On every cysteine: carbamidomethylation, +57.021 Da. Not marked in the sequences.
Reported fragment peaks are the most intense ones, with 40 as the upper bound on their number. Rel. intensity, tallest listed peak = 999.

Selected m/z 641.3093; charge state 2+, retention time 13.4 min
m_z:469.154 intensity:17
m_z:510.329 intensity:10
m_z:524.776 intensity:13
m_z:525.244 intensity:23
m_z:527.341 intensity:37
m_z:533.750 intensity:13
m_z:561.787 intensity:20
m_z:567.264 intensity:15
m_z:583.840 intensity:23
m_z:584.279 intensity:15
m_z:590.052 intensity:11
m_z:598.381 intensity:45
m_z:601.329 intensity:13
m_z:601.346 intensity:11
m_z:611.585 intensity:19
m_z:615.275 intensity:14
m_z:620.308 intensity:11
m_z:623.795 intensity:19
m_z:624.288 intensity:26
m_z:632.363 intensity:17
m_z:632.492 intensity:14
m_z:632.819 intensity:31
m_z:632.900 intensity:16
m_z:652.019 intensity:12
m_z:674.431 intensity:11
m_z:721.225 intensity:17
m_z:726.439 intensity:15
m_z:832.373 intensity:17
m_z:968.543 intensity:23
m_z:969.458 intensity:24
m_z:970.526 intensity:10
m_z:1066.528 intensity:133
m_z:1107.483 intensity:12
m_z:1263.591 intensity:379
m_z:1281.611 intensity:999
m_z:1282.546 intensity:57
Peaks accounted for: y_4 527.341; y_5 598.381; y_6 726.439; y_7 969.458; y_8 1066.528; y_9^2 584.279; b_9 1107.483; y_8-NH3^2 525.244; precursor 1281.611
Putative peptide: NTPY[+79.9663]QAPVRR
Match confidence: 85%
Modifications: phosphorylation on Y4
Formula: C52H85N18O18P
Precursor mass error: +1.1 ppm
Share of listed intensity explained: 61%
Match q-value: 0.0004
From protein: Nuclear pore complex protein Nup153 (NUP153, P49790)
Location: 280-289
Species: Homo sapiens
Observed mass: 1280.604 Da
Residues whose order the peaks leave open: P7-R9

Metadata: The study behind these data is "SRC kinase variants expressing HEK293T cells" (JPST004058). organism=Homo sapiens. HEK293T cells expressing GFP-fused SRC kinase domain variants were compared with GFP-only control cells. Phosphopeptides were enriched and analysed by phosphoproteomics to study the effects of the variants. The sample: strain: HEK293T; material: cell lysate; extract: TiO2 phosphopeptide enrichment. Proteins were subjected to digestion with trypsin.